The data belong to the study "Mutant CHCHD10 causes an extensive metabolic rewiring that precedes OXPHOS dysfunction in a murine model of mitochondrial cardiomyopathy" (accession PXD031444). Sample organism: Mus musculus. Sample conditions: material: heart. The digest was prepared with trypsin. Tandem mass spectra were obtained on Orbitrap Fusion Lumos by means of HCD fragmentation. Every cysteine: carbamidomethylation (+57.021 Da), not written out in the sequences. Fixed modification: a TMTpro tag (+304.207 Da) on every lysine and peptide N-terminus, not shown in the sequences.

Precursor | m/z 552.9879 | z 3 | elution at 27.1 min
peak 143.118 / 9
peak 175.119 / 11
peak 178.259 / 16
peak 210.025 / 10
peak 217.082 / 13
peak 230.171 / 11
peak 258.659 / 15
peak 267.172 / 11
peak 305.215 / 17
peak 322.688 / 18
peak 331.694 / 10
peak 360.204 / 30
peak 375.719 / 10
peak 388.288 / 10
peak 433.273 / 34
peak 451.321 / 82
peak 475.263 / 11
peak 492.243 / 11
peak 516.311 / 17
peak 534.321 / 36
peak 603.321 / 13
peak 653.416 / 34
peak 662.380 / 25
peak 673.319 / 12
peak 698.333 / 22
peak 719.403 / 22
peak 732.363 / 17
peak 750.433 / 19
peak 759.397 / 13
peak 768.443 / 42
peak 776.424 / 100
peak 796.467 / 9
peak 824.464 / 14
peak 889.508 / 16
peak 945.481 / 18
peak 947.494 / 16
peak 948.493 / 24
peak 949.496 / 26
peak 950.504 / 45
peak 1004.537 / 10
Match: GATQGGLDTTK
Confidence: 0.99
Calculated mass: 1655.9339 Da; Mass error: +4.8 ppm; Cleavages seen: 8 of 10; Taxon: Mus musculus; Observed mass: 1655.942 Da; Order taken from the database: G1-A2
Explained peaks: internal DT at 217.082, intact tag at 305.215, y4-H2O 2+ at 375.719, b2 at 433.273, y1 at 451.321, b3-H2O at 516.311, b3 at 534.321, y3 at 653.416, b4 at 662.380, b5 at 719.403, y4-H2O at 750.433, b6-NH3 at 759.397, y4 at 768.443, b6 at 776.424, b7 at 889.508, b8 at 1004.537